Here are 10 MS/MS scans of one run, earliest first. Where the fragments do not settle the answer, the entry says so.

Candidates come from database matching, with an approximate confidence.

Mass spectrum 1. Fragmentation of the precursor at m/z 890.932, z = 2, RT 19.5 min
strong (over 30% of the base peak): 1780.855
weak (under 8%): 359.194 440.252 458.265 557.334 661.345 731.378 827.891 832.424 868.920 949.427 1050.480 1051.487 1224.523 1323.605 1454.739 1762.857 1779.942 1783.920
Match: TKEVVC[Propionamide]TNC[Propionamide]PTGTTGK (90%)
Protein: Laminin subunit gamma-1 (LAMC1, P11047)
Fragment assignments:
m/z 1780.855: p
m/z 1224.523: y11
m/z 661.345: y7
m/z 458.265: b4
m/z 1323.605: y12
m/z 557.334: b5
m/z 832.424: b7
m/z 440.252: b4-H2O
m/z 731.378: b6
m/z 949.427: y9
m/z 1050.480: y10
m/z 359.194: b3

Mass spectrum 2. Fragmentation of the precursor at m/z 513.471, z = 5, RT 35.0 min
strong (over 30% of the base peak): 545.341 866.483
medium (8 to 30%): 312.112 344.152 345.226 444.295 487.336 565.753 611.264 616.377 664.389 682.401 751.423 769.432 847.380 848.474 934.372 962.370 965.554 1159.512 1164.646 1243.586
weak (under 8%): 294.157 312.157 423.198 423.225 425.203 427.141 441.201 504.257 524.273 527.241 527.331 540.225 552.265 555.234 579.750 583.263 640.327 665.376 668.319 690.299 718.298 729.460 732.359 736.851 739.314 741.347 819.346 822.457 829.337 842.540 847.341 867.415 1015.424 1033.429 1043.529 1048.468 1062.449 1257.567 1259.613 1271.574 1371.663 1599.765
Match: KPVDEYKDC[Propionamide]HLAQVPSHTVVAR (90%)
Protein: Serotransferrin (TF, P02787)
Fragment assignments:
m/z 866.483: y8
m/z 545.341: y5
m/z 769.432: y7
m/z 848.474: y8-H2O
m/z 444.295: y4
m/z 682.401: y6
m/z 751.423: y7-H2O
m/z 664.389: y6-H2O
m/z 965.554: y9
m/z 345.226: y3
m/z 312.112: C[Propionamide]H internal
m/z 1164.646: y11
m/z 441.201: PVDE internal
m/z 427.141: DC[Propionamide]H internal
m/z 732.359: b6
m/z 527.331: y5-H2O
m/z 552.265: b5-NH3
m/z 540.225: DC[Propionamide]HL internal
m/z 423.225: b4-NH3
m/z 312.157: PVD internal
m/z 423.198: PSHT internal
m/z 665.376: y6-NH3
m/z 555.234: KDC[Propionamide]H internal

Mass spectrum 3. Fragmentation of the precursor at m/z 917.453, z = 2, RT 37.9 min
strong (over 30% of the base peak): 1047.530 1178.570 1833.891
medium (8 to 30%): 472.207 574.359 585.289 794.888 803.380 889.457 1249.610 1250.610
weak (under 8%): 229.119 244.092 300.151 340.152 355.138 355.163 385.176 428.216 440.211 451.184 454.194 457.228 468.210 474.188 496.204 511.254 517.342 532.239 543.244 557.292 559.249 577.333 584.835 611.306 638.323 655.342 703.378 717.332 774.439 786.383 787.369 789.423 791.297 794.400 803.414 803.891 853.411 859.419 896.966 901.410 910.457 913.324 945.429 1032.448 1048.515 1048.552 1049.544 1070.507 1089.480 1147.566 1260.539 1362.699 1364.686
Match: VEQDLAMGTDAEGEKIK (99%)
Protein: Syntaxin-binding protein 1 (STXBP1, P61764)
Fragment assignments:
m/z 1833.891: p
m/z 1178.570: y11
m/z 1047.530: y10
m/z 585.289: b5
m/z 1250.610: y12 13C
m/z 574.359: y5
m/z 472.207: b4
m/z 1249.610: y12
m/z 889.457: y8
m/z 794.888: y15-NH3++
m/z 803.380: y15++
m/z 229.119: b2
m/z 787.369: b7
m/z 774.439: y7
m/z 244.092: QD internal
m/z 794.400: y15-H2O++
m/z 1260.539: b12
m/z 945.429: b9
m/z 1362.699: y13
m/z 638.323: b6-H2O
m/z 454.194: b4-H2O
m/z 428.216: QDLA internal
m/z 557.292: a5
m/z 340.152: b3-NH3
m/z 517.342: y4

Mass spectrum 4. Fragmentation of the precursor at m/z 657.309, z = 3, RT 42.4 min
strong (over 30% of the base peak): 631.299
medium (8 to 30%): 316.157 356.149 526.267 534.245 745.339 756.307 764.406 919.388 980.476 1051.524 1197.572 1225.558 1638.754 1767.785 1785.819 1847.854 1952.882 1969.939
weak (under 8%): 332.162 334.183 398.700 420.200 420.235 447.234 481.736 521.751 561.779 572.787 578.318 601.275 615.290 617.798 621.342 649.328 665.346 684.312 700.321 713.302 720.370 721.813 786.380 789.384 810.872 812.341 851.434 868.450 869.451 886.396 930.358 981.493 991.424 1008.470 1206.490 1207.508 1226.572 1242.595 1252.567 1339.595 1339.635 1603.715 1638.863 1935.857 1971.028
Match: SPFPVHVSEAC[Propionamide]NPNAC[Propionamide]R (99%)
Protein: Filamin-C (FLNC, Q14315)
Fragment assignments:
m/z 631.299: y5
m/z 745.339: y6
m/z 1197.572: a11
m/z 534.245: y4
m/z 1767.785: y15-H2O
m/z 1785.819: y15
m/z 919.388: y7
m/z 1638.754: y14
m/z 1051.524: b10
m/z 316.157: y5++
m/z 526.267: b10++
m/z 764.406: b7
m/z 980.476: b9
m/z 1225.558: b11
m/z 1339.595: b12
m/z 721.813: y12++
m/z 1603.715: b15-H2O
m/z 420.200: y3
m/z 332.162: b3
m/z 665.346: b6
m/z 481.736: b9-H2O++
m/z 851.434: b8
m/z 1206.490: y10
m/z 713.302: y12-NH3++
m/z 810.872: y14-H2O++
m/z 649.328: PVHVSE internal

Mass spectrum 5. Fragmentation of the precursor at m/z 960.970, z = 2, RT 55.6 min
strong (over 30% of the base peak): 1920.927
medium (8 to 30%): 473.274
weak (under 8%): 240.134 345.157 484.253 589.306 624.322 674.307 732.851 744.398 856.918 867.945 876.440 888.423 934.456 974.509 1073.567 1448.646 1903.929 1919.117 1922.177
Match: WGTLTDC[Propionamide]VVMRDPQTK (90%)
Protein: Heterogeneous nuclear ribonucleoprotein A3 (HNRNPA3, P51991)
Fragment assignments:
m/z 1920.927: p
m/z 473.274: y4
m/z 1448.646: b12
m/z 974.509: y8
m/z 624.322: y10++
m/z 1073.567: y9
m/z 867.945: y15++
m/z 345.157: b3
m/z 674.307: b6
m/z 744.398: y6

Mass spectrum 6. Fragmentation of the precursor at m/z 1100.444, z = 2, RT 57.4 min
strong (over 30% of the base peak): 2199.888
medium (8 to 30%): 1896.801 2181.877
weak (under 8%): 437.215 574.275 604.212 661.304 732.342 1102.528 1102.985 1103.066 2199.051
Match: EC[Propionamide]PSDEC[Propionamide]GAGVFMASHFDR (90%)
Protein: Ubiquitin-ribosomal protein eS31 fusion protein (RPS27A, P62979)
Fragment assignments:
m/z 2199.888: p
m/z 1896.801: y17
m/z 661.304: y5
m/z 732.342: y6
m/z 437.215: y3
m/z 574.275: y4

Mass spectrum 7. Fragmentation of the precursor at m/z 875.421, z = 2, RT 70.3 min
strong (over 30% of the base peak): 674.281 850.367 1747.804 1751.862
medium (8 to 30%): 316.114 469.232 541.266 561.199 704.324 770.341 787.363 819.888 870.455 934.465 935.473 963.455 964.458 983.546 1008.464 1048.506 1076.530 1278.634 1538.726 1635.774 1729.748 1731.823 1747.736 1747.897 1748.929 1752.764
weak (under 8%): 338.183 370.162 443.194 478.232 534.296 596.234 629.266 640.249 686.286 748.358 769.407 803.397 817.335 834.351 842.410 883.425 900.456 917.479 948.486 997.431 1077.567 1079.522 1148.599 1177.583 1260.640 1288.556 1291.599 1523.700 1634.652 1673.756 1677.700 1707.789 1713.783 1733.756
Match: NPTFNEMLVYSGYSK (90%)
Protein: Phosphatidylinositol 4-phosphate 3-kinase C2 domain-containing subunit alpha (PIK3C2A, O00443)
Fragment assignments:
m/z 704.324: y6
m/z 1635.774: y14
m/z 541.266: y5
m/z 1538.726: y13
m/z 834.351: b7
m/z 803.397: y7
m/z 686.286: b6-NH3
m/z 443.194: b4-NH3

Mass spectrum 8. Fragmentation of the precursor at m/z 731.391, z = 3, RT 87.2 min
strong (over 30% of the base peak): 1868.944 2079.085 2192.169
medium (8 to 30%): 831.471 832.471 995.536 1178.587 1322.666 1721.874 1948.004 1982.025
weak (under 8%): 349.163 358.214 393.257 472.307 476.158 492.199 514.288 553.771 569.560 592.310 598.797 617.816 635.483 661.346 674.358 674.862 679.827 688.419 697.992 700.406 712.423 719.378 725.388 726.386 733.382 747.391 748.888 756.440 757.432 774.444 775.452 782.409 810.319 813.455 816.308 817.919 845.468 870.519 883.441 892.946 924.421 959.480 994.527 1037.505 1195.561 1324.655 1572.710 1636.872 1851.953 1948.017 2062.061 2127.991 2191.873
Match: IPIFSAAGLPHNEIAAQIC[Propionamide]R (99%)
Fragment assignments:
m/z 2192.169: p
m/z 2079.085: y19
m/z 1868.944: y17
m/z 1982.025: y18
m/z 1322.666: y11
m/z 1721.874: y16
m/z 2062.061: y19-NH3
m/z 782.409: y14++
m/z 757.432: b8
m/z 358.214: PIF internal
m/z 674.862: b13++ 13C
m/z 674.358: b13++
m/z 845.468: y7
m/z 870.519: b9
m/z 725.388: p-H2O+++
m/z 817.919: y15++
m/z 661.346: y5
m/z 349.163: y2
m/z 700.406: b7

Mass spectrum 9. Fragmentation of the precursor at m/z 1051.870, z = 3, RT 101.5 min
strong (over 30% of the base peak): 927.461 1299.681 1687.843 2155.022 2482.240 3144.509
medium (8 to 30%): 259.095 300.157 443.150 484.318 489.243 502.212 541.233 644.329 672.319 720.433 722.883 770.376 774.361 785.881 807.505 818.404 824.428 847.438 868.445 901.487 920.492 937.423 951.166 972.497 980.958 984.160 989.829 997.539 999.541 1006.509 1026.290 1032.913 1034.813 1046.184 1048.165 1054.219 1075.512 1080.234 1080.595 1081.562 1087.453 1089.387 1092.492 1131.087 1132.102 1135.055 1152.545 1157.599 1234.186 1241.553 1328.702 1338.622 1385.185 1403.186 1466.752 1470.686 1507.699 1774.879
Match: SVEDAGITIIGELGLDPGLDHMLAMETIDK (60%)
Fragment assignments:
m/z 2482.240: y23
m/z 2155.022: y20
m/z 1046.184: p-NH3+++
m/z 502.212: b5
m/z 868.445: b9-H2O
m/z 672.319: b7
m/z 989.829: y28+++
m/z 541.233: b6-H2O
m/z 785.881: y14++
m/z 999.541: b10
m/z 300.157: IGE internal

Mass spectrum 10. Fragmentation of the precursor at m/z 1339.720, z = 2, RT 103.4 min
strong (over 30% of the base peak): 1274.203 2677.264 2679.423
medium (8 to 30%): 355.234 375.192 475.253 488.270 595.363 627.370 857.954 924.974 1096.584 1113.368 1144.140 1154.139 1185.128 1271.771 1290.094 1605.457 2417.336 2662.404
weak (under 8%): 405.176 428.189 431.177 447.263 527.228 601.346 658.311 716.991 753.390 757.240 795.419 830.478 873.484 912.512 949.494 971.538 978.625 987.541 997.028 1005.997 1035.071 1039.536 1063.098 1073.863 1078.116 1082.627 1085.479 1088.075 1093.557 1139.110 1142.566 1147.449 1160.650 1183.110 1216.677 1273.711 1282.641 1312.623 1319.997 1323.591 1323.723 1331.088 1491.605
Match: IVTYPGELLLQGVHDDVDIILLQD (70%)
Fragment assignments:
m/z 2417.336: b22
m/z 488.270: y4
m/z 375.192: y3
m/z 1039.536: b19++
m/z 601.346: y5
m/z 1183.110: y21++
m/z 873.484: b8

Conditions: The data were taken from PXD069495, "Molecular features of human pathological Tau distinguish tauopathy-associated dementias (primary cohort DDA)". The sample comes from Homo sapiens. Sample details: material: cerebral cortex; clinical group: Alzheimer disease; extract: sarkosyl-insoluble fraction. Peptides were produced with trypsin as the protease. Data acquired on timsTOF Pro.